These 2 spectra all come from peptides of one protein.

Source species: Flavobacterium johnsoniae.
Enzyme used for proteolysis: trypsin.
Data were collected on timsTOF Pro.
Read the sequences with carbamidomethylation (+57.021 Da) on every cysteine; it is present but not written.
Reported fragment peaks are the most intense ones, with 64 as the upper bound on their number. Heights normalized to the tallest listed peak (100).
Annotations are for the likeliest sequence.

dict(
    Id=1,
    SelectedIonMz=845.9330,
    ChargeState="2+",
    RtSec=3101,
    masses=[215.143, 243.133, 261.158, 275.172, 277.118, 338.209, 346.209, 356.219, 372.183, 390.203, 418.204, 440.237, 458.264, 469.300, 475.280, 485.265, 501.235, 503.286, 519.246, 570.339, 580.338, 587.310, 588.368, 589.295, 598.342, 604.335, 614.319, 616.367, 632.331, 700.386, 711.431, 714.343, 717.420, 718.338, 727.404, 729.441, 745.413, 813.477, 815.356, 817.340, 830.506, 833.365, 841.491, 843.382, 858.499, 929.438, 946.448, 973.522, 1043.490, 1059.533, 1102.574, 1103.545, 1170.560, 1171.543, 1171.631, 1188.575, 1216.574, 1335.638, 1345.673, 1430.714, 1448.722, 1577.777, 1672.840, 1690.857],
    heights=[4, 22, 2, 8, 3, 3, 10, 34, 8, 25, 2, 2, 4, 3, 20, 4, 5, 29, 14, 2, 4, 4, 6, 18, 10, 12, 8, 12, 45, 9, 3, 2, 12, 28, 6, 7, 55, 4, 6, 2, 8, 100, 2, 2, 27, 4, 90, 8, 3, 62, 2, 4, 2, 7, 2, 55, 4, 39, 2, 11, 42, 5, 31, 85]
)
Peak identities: 833.365 is y_8; 946.448 is y_9; 1690.857 is p; 1059.533 is y_10; 1188.575 is y_11; 745.413 is b_6; 632.331 is b_5; 1448.722 is y_13; 1335.638 is y_12; 356.219 is b_3; 503.286 is b_4; 718.338 is y_7; 858.499 is b_7; 390.203 is internal ELF; 243.133 is b_2; 589.295 is y_6; 519.246 is internal ELFE; 604.335 is a_5; 717.420 is a_6; 1430.714 is y_13-H2O; 346.209 is y_4; 830.506 is a_7; 614.319 is b_5-H2O; 275.172 is y_3; 973.522 is b_8; 1171.543 is y_11-NH3; 815.356 is y_8-H2O; 727.404 is b_6-H2O; 1577.777 is y_14; 277.118 is internal FE; 338.209 is b_3-H2O; 1102.574 is b_9; 261.158 is internal LF; 1170.560 is y_11-H2O
Putative peptide: LELFELIDENEAAGK
ID confidence: 99%

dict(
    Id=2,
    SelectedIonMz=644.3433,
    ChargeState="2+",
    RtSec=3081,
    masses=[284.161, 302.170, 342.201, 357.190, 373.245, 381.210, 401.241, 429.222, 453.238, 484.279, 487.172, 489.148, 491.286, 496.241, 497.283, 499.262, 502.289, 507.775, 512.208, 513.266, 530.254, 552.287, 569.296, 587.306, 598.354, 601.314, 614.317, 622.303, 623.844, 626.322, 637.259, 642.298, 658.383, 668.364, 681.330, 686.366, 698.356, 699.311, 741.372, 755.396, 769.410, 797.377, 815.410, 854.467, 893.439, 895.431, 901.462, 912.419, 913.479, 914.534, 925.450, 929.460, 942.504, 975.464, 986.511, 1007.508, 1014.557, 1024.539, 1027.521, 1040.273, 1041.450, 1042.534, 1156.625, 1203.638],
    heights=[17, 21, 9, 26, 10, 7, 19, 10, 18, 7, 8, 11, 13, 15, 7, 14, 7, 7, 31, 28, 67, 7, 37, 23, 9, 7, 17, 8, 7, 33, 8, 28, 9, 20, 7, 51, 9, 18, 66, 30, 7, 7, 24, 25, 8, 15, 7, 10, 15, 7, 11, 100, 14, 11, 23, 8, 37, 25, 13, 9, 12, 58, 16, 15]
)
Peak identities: 929.460 is b_9; 741.372 is y_7-NH3; 1042.534 is b_10; 686.366 is b_7; 569.296 is b_6-H2O; 1024.539 is b_10-H2O; 815.410 is b_8; 986.511 is y_9; 587.306 is b_6; 302.170 is b_3; 668.364 is b_7-H2O; 401.241 is b_4; 284.161 is b_3-H2O; 373.245 is a_4; 912.419 is b_9-NH3; 342.201 is y_3-NH3; 901.462 is a_9
Putative peptide: TSLVEGVENILN
ID confidence: 99%

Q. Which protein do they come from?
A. Ferritin (SAMN05444388_109126, A0A1M5S586).

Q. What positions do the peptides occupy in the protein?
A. TSLVEGVENILN (9-20), LELFELIDENEAAGK (147-161).

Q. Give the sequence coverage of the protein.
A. 16% coverage, from 27 of 172 residues.